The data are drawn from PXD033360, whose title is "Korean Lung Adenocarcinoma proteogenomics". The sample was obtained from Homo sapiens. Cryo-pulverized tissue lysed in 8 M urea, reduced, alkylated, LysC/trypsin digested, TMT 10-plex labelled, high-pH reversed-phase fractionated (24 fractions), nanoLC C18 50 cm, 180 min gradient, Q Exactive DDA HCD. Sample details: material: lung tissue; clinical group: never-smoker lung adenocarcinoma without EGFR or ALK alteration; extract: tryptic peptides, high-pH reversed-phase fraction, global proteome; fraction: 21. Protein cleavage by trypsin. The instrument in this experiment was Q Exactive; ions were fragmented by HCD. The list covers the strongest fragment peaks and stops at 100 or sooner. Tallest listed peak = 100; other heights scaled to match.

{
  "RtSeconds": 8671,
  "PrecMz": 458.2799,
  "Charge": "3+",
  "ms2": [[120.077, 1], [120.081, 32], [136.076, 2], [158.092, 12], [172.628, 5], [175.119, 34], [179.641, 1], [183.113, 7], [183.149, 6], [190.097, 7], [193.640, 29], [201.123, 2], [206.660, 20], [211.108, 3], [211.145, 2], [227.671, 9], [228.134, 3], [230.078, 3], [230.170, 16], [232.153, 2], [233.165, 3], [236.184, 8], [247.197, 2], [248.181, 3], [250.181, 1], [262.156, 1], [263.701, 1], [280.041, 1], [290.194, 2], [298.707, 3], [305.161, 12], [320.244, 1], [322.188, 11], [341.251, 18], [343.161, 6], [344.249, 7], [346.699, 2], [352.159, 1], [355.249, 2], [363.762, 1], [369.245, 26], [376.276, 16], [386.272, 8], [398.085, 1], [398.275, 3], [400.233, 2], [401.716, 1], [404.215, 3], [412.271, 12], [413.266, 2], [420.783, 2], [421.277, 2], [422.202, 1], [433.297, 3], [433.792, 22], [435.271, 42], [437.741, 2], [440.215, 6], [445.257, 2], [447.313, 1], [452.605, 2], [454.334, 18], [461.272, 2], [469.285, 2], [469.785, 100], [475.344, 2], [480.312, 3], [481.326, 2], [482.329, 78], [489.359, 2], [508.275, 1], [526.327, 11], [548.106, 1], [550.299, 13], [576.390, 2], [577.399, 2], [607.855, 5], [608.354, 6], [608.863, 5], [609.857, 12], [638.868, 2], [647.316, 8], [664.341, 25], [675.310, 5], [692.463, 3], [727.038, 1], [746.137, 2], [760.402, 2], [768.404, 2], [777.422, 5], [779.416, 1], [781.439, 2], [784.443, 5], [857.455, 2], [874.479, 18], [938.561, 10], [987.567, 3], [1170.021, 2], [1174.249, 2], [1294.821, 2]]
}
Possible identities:
* [TMT6plex]-RIPLNDLFR, confident
Modifications: a TMT 6/10/11-plex tag on the N-terminus
Precursor error: -0.8 ppm
Observed mass: 1371.818 Da
Order not fixed by the main ion series: none
Fragment ions:
ion	m/z
imm(F)	120.08
y1-NH3	158.09
y1	175.12
int IP-CO	183.15
b1^2	193.64
int IP	211.15
int LN	228.13
int ND	230.08
whole tag	230.17
b2^2	250.18
b3-NH3^2	290.19
b3^2	298.71
y2-NH3	305.16
y2	322.19
int LND	343.16
b4^2	355.25
b1	386.27
b5^2	412.27
y3	435.27
y7^2	437.74
int PLND	440.22
prec-NH3^3	452.61
b6-NH3^2	461.27
b6^2	469.79
b2-NH3	482.33
b7^2	526.33
y4	550.30
y5-NH3	647.32
y5	664.34
b4-NH3	692.46
y6-NH3	760.40
y6	777.42
y7-NH3	857.46
y7	874.48
b6	938.56
y8	987.57